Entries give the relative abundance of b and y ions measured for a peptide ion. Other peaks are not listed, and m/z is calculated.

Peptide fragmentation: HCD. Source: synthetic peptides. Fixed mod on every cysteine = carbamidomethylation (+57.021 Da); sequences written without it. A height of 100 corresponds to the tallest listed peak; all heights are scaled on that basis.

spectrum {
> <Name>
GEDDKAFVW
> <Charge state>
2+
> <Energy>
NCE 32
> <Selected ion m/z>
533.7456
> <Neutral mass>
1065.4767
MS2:
187.0713;25 = b2
205.0972;100 = y1
304.1656;16 = y2
417.1252;9 = b4
451.2340;5 = y3
545.2202;14 = b5
616.2573;27 = b6
763.3257;47 = b7
862.3941;33 = b8
880.4199;19 = y7
}

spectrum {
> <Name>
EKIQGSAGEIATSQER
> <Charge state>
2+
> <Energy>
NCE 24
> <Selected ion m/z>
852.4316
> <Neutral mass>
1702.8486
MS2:
175.1190;8 = y1
258.1448;26 = b2
371.2289;70 = b3
499.2875;27 = b4
519.2521;27 = y4
620.2998;29 = y5
643.3409;9 = b6
667.3207;9 = y13^2
691.3369;38 = y6
714.3781;25 = b7
723.8628;34 = y14^2
787.9103;28 = y15^2
804.4210;38 = y7
900.4421;21 = b9
933.4636;7 = y8
990.4850;72 = y9
1013.5262;27 = b10
1061.5222;29 = y10
1084.5634;10 = b11
1148.5542;25 = y11
1205.5757;100 = y12
1333.6343;53 = y13
1446.7183;30 = y14
}

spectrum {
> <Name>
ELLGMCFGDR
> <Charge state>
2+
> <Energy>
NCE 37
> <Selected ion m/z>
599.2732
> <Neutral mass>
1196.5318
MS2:
175.1190;26 = y1
243.1339;25 = b2
290.1459;2 = y2
327.6368;2 = y5^2
347.1674;12 = y3
356.2180;1 = b3
478.2099;1 = y8^2
494.2358;20 = y4
654.2664;40 = y5
785.3069;18 = y6
842.3284;100 = y7
955.4124;42 = y8
}

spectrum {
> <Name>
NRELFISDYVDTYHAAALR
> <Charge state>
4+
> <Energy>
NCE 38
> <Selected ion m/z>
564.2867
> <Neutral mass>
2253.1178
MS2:
175.1190;17 = y1
271.1513;5 = b2
288.2030;3 = y2
319.6903;16 = y6^2
359.2401;6 = y3
400.1939;19 = b3
401.2219;4 = y7^2
430.2773;19 = y4
451.7458;8 = y8^2
501.3144;41 = y5
509.2592;19 = y9^2
513.2780;45 = b4
558.7935;13 = y10^2
638.3733;39 = y6
640.3251;8 = y11^2
660.3464;100 = b5
697.8386;1 = y12^2
741.3546;4 = y13^2
773.4304;11 = b6
801.4366;21 = y7
902.4843;21 = y8
975.4894;12 = b8
1017.5112;40 = y9
1116.5796;11 = y10
1279.6429;1 = y11
}

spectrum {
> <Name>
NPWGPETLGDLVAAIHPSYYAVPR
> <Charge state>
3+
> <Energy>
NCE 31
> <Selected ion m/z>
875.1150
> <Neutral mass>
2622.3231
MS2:
175.1190;2 = y1
212.1030;7 = b2
272.1717;10 = y2
371.2401;3 = y3
398.1823;24 = b3
442.2773;4 = y4
455.2037;7 = b4
476.7480;4 = y8^2
545.2775;8 = y9^2
605.3406;4 = y5
637.3380;4 = y11^2
672.8566;4 = y12^2
722.3908;3 = y13^2
768.4039;3 = y6
778.9328;5 = y14^2
782.3468;1 = b7
836.4281;4 = b16^2
855.4359;7 = y7
864.9570;21 = y16^2
895.4308;2 = b8
921.4991;9 = y17^2
952.4887;100 = y8
972.0229;10 = y18^2
1036.5442;3 = y19^2
1067.4792;5 = b10
1085.0706;17 = y20^2
1089.5476;48 = y9
1091.5338;4 = b20^2
1113.5813;24 = y21^2
1180.5634;4 = b11
1202.6317;14 = y10
1206.6210;3 = y22^2
1273.6688;15 = y11
1344.7059;26 = y12
1421.7059;1 = b14
1443.7743;8 = y13
1556.8584;4 = y14
1671.8854;2 = y15
1728.9067;6 = y16
1841.9908;1 = y17
}

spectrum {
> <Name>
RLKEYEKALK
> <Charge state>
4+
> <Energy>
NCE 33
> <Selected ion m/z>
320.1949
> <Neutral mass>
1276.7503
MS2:
147.1128;100 = y1
260.1969;48 = y2
264.1686;16 = b4^2
270.1924;79 = b2
331.2340;37 = y3
345.7003;9 = b5^2
376.2211;4 = y6^2
398.2874;43 = b3
410.2216;3 = b6^2
459.3289;13 = y4
509.7876;5 = b8^2
527.3300;32 = b4
588.3715;18 = y5
690.3933;8 = b5
751.4349;5 = y6
819.4359;11 = b6
}

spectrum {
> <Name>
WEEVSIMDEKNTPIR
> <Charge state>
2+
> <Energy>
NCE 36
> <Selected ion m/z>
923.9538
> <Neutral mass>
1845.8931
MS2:
175.1190;37 = y1
316.1292;100 = b2
385.2558;30 = y3
445.1718;75 = b3
486.3035;23 = y4
600.3464;20 = y5
608.8214;5 = y10^2
652.3373;7 = y11^2
728.4413;37 = y6
857.4839;76 = y7
972.5109;49 = y8
1103.5514;96 = y9
1216.6354;42 = y10
1303.6675;84 = y11
1402.7358;27 = y12
1531.7784;9 = y13
}